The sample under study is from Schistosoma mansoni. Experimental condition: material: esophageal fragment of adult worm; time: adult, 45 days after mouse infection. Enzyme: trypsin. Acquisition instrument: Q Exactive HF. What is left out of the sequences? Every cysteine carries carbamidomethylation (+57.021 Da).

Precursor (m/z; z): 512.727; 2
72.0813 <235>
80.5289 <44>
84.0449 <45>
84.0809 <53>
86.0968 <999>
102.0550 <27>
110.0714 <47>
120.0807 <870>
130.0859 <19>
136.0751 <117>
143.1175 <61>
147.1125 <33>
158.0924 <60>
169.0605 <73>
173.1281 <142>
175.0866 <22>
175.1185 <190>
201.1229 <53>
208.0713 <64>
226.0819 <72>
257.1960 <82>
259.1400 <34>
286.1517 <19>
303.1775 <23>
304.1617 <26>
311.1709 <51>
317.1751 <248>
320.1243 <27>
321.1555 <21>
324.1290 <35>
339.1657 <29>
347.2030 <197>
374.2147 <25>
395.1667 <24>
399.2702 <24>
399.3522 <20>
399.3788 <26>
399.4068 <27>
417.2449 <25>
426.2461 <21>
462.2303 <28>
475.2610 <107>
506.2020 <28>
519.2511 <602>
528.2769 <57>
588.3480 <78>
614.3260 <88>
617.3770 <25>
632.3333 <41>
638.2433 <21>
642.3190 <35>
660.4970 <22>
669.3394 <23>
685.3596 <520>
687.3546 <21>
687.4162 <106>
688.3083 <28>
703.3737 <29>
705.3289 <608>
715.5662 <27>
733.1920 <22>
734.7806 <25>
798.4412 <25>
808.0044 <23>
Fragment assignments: 120.08: F immonium; 705.33: y6; 519.25: y5; 347.20: y3; 175.12: y1; 158.09: y1-NH3; 259.14: y2-NH3; 462.23: y4; 688.31: y6-NH3; 506.20: b4; 320.12: b3
Best hit: DGFWGDATR
ID confidence: 99%
Modified residues: none
Bonds covered: 5 of 8
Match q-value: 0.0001
Measured neutral mass: 1023.439 Da
Order taken from the database: D1-F3, A7-T8
Looks chimeric with: YSANSDIVVITAGAR/3 at m/z 512.94, with 303.18: y3; 374.21: y4; 475.26: y5; 588.35: y6; 638.24: b6; 687.42: y7